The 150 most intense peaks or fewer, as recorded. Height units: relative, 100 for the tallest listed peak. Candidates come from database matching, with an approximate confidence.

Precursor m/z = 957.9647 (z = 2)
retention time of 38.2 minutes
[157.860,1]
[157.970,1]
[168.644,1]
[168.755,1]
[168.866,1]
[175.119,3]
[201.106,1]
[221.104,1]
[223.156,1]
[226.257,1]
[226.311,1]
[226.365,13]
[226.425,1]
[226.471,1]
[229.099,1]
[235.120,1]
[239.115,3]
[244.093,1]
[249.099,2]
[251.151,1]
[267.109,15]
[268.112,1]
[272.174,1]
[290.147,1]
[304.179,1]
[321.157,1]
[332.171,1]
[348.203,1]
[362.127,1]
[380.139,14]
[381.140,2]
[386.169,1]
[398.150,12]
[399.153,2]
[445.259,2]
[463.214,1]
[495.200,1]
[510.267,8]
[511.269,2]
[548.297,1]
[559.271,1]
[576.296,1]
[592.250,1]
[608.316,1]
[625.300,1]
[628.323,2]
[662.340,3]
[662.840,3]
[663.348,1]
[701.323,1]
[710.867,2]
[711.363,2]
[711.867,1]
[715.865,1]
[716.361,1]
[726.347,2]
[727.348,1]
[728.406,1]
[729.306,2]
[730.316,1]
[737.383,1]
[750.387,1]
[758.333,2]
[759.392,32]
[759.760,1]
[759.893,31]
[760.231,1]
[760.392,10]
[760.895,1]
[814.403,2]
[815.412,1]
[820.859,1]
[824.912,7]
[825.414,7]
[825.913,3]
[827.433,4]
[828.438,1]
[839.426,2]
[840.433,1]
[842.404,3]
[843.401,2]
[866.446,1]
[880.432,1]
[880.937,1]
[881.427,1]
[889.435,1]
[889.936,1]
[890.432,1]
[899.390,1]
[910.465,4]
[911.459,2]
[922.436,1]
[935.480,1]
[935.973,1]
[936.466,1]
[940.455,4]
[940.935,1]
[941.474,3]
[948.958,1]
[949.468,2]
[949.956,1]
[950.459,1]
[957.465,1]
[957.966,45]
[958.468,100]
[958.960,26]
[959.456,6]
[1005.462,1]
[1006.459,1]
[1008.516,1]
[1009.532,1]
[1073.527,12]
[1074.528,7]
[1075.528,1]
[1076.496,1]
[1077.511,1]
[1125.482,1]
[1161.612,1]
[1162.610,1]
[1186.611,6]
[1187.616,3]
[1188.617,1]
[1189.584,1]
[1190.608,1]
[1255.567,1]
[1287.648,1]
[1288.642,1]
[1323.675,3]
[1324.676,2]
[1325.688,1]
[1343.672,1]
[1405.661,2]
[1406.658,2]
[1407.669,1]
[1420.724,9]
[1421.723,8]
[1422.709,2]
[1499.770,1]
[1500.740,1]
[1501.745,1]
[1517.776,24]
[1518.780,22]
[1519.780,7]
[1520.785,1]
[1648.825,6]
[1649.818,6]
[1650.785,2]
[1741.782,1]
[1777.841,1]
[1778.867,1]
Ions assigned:
m/z 958.468: parent++ 13C
m/z 957.966: parent++
m/z 759.392: y13++
m/z 759.893: y13++ 13C
m/z 1517.776: y13
m/z 1518.780: y13 13C
m/z 267.109: b2
m/z 380.139: b3-H2O
m/z 1073.527: y9
m/z 398.150: b3
m/z 760.392: y13++ 13C2
m/z 1420.724: y12
m/z 1421.723: y12 13C
m/z 510.267: y4
m/z 825.414: y14++ 13C
m/z 824.912: y14++
m/z 1074.528: y9 13C
m/z 1519.780: y13 13C2
m/z 1648.825: y14
m/z 1649.818: y14 13C
m/z 1186.611: y10
m/z 910.465: y8
m/z 175.119: y1
m/z 842.404: b7
m/z 1187.616: y10 13C
m/z 662.340: y11++
m/z 662.840: y11++ 13C
m/z 825.913: y14++ 13C2
m/z 239.115: a2
m/z 1323.675: y11
m/z 1405.661: b12
m/z 710.867: y12++
m/z 381.140: b3-H2O 13C
m/z 511.269: int. PHIY
m/z 726.347: y6
m/z 711.363: y12++ 13C
m/z 1324.676: y11 13C
m/z 949.468: parent-H2O++ 13C
m/z 1406.658: b12 13C
m/z 843.401: b7 13C
m/z 249.099: b2-H2O
m/z 399.153: b3 13C
m/z 814.403: a7
m/z 839.426: y7
m/z 445.259: int. PPHI
m/z 889.936: y15++ 13C
m/z 235.120: int. PH
m/z 268.112: b2 13C
m/z 889.435: y15++
m/z 948.958: parent-H2O++
m/z 251.151: int. HI
m/z 1005.462: b8
m/z 1189.584: b10
m/z 1075.528: y9 13C2
m/z 223.156: int. HI-CO
m/z 1407.669: b12 13C2
m/z 1188.617: y10 13C2
m/z 815.412: a7 13C
m/z 880.937: y15-H2O++ 13C
m/z 625.300: y5
m/z 201.106: int. MP-CO
m/z 880.432: y15-H2O++
m/z 463.214: int. MPPH
m/z 332.171: int. PPH
m/z 1500.740: y13-NH3
m/z 321.157: y2-NH3
m/z 608.316: int. PPHIY
m/z 1501.745: y13-NH3 13C
m/z 663.348: y11++ 13C2
m/z 1076.496: b9
m/z 727.348: y6 13C
m/z 890.432: y15++ 13C2
m/z 711.867: y12++ 13C2
m/z 1520.785: y13 13C3
m/z 1499.770: y13-H2O
m/z 229.099: int. MP
m/z 1325.688: y11 13C2
m/z 495.200: b4
m/z 840.433: y7 13C
m/z 592.250: b5
m/z 348.203: int. PHI
m/z 750.387: y13-H2O++
m/z 1006.459: b8 13C
m/z 760.895: y13++ 13C3
Potential peptides:
* HEMPPHIYAITDTAYR (99%)
Modifications: none | Precursor error: +2.8 ppm | Intensity explained: 82% | Source protein: Myosin-9 (MYH9, P35579) | Precursor neutral mass: 1913.915 Da | Order not shown by the fragments: T13-Y15

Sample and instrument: Derived from Homo sapiens. The sample: strain: MCF7; material: cells; extract: pan-14-3-3 immunoprecipitation. Digestion protease: trypsin. Instrument and fragmentation method: Orbitrap Exploris 480, HCD.